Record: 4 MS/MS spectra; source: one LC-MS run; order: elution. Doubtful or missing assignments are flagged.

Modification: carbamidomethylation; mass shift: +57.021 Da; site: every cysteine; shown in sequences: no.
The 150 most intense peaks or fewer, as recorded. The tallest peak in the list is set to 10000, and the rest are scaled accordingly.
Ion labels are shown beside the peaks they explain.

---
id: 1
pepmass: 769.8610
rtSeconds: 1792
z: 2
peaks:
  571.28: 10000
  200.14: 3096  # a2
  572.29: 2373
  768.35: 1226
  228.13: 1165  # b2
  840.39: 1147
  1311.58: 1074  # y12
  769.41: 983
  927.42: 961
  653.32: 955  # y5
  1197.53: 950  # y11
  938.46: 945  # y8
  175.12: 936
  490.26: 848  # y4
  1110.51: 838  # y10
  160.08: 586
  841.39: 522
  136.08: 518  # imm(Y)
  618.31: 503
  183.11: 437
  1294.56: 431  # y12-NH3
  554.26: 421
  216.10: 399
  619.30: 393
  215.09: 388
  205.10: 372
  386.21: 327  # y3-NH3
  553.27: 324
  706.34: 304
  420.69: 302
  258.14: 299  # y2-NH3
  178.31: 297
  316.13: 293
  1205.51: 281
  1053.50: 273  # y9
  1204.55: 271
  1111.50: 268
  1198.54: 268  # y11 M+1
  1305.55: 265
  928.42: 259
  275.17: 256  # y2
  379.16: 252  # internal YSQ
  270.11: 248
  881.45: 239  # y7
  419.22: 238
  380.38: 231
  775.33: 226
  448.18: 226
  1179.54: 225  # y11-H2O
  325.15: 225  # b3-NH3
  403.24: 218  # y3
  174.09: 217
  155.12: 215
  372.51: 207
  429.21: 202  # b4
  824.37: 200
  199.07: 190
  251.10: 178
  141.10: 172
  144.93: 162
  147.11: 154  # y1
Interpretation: NINSGDGIDYSQQK
Est. probability: 0.99
Other candidates: -
Neutral mass: 1537.707 Da

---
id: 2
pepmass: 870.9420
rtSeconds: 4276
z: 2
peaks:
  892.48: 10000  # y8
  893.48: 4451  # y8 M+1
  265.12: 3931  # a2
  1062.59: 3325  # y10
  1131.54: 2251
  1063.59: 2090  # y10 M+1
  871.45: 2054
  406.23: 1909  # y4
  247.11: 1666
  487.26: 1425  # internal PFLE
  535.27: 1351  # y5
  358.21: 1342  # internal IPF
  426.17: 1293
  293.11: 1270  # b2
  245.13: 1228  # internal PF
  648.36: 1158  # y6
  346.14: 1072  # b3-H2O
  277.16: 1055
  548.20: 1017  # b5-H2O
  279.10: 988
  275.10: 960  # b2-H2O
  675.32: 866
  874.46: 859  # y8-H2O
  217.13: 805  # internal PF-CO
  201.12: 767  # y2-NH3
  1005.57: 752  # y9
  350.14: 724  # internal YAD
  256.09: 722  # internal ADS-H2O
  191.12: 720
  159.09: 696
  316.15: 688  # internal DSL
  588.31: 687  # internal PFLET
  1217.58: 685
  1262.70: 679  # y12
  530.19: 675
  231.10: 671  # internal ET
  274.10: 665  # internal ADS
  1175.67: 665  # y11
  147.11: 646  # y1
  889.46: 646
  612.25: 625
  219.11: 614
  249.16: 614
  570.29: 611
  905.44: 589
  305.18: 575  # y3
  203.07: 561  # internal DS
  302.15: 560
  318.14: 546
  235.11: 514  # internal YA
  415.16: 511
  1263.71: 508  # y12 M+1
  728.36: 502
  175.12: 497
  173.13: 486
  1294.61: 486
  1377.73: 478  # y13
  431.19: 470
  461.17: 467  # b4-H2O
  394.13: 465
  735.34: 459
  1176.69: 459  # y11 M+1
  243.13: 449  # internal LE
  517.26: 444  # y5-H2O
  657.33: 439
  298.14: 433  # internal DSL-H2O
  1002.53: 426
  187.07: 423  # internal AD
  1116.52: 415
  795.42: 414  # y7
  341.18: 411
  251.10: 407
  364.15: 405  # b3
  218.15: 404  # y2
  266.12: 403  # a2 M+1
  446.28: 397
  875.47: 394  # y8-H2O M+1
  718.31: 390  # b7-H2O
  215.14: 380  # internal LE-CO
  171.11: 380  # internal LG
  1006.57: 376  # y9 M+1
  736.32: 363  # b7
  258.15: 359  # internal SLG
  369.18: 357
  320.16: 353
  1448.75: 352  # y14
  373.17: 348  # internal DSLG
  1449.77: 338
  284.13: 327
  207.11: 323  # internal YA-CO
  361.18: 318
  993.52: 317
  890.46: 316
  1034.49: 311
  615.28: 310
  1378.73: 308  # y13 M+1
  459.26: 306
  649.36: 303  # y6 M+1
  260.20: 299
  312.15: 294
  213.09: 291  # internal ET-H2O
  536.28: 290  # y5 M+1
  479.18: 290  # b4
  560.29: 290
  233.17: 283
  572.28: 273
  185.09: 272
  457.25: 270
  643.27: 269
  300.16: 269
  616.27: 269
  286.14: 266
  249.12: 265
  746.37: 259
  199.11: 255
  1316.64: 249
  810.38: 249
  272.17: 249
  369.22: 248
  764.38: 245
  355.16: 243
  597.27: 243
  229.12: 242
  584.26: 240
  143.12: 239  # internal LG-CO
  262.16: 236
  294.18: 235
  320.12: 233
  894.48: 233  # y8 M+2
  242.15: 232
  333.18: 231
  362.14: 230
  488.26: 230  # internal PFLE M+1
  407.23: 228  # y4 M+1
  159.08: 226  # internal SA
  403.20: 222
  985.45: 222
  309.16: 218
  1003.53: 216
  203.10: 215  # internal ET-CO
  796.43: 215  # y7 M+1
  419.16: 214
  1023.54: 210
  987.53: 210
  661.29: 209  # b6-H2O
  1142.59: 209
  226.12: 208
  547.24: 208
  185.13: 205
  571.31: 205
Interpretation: EYADSLGIPFLETSAK
Est. probability: 0.99
Other candidates: -
Neutral mass: 1739.869 Da

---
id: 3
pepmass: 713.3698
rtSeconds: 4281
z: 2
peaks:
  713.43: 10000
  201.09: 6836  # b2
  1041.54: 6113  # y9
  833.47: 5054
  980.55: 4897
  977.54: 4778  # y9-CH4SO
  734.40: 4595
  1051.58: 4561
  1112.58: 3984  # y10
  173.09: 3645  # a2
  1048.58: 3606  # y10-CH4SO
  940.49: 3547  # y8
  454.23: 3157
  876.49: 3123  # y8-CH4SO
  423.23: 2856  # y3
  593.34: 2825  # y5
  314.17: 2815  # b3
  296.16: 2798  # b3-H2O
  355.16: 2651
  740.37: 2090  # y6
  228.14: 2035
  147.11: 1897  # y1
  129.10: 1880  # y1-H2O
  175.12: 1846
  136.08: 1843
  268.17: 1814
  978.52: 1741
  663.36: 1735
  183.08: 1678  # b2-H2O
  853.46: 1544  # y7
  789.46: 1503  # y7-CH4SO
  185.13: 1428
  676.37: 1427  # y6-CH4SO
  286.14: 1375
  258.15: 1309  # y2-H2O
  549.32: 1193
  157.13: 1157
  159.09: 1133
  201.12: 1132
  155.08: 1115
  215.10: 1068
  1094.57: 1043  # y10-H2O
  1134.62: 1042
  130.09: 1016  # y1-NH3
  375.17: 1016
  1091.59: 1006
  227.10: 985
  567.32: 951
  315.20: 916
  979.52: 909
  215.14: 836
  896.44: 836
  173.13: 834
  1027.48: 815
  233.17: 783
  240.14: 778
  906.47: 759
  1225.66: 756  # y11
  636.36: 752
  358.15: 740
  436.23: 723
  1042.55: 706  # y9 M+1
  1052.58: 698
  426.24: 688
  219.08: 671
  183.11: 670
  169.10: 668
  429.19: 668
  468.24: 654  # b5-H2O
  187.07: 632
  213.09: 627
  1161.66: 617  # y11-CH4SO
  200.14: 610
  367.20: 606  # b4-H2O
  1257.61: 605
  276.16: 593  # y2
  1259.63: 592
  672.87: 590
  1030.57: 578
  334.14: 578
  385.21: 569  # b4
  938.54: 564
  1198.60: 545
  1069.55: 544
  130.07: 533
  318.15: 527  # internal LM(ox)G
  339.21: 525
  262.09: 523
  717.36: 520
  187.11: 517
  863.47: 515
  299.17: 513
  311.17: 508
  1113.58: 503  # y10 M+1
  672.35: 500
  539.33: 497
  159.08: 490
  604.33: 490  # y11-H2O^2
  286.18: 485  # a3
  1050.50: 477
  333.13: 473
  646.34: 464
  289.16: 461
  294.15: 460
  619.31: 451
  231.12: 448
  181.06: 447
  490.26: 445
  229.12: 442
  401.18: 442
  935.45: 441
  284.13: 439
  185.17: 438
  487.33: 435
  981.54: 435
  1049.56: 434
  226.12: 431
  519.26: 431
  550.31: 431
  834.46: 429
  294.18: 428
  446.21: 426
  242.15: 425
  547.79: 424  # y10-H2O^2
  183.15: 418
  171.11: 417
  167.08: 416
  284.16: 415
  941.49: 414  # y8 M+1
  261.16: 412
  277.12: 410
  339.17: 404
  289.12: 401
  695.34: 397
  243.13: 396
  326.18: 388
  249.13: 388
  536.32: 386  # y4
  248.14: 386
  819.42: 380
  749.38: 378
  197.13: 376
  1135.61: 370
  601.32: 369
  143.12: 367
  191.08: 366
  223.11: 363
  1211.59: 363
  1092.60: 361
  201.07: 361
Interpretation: EALATSLM(ox)GIFEK
Est. probability: 0.99
Other candidates: -
Neutral mass: 1424.725 Da

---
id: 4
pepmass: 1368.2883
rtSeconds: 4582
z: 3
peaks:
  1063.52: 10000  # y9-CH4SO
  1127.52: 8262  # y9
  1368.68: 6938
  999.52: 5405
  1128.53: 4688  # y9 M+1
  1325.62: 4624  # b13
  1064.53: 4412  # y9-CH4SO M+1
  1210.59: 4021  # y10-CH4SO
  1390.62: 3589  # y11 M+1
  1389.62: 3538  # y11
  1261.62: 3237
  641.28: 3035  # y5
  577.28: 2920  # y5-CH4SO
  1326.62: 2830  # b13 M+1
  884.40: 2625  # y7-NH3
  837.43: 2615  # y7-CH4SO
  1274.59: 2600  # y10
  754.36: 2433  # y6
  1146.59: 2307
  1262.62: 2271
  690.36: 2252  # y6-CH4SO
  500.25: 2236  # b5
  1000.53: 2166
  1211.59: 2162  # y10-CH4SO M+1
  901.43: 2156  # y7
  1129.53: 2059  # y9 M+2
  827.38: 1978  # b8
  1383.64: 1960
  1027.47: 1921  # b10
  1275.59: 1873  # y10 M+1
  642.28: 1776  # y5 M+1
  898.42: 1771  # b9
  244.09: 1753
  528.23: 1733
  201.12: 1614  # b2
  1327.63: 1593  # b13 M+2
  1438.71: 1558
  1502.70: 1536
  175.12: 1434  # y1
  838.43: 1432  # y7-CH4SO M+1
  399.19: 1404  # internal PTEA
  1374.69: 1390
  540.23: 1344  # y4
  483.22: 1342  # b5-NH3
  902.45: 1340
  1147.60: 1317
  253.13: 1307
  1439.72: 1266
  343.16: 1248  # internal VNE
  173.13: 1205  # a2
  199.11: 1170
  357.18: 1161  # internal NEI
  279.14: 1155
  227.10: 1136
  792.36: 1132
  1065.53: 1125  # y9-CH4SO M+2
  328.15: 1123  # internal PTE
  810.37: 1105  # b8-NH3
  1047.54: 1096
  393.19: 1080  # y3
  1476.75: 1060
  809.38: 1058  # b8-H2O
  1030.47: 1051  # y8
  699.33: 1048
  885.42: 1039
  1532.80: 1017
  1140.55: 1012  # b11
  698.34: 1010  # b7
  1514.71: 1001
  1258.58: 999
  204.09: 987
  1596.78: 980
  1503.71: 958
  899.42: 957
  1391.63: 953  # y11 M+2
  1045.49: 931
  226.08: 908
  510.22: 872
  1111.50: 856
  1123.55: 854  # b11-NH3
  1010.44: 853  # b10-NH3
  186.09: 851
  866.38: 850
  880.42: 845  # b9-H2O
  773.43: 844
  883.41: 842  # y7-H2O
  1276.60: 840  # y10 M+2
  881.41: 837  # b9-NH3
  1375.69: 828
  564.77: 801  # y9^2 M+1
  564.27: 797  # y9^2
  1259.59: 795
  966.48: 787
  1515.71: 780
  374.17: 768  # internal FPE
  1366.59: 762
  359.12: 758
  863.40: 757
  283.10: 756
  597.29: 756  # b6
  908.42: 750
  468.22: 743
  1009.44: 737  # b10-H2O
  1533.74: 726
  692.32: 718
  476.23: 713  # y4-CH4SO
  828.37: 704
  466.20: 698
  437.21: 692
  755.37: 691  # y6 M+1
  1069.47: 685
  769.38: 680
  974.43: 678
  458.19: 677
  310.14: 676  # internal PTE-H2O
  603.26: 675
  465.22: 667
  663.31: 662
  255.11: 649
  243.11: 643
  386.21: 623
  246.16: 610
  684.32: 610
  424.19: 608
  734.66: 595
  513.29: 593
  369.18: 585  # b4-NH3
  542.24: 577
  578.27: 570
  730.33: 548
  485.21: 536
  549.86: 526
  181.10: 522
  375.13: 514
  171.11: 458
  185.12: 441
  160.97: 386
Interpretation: SLGQNPTEAELQGM(ox)VNEIDKDGNGTVDFPEFLTM(ox)MSR
Est. probability: 0.80
Other candidates: SLGQNPTEAELQGM(ox)VNEIDKDGNGTVDFPEFLTMM(ox)SR (prob. 0.05)
The site of the modification is ambiguous.
Neutral mass: 4101.843 Da

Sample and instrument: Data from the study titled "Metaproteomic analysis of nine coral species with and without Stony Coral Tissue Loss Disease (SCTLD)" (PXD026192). Metaproteomic survey of the coral holobiont in nine reef-building coral species sampled as apparently healthy colonies or colonies with Stony Coral Tissue Loss Disease (SCTLD), to find molecular traits of disease progression shared across species. The runs here cover six species. Experimental condition: organism: Colpophyllia natans; material: coral nubbin (tissue with skeleton). Proteolysis: trypsin. Data acquired on Orbitrap Fusion Lumos.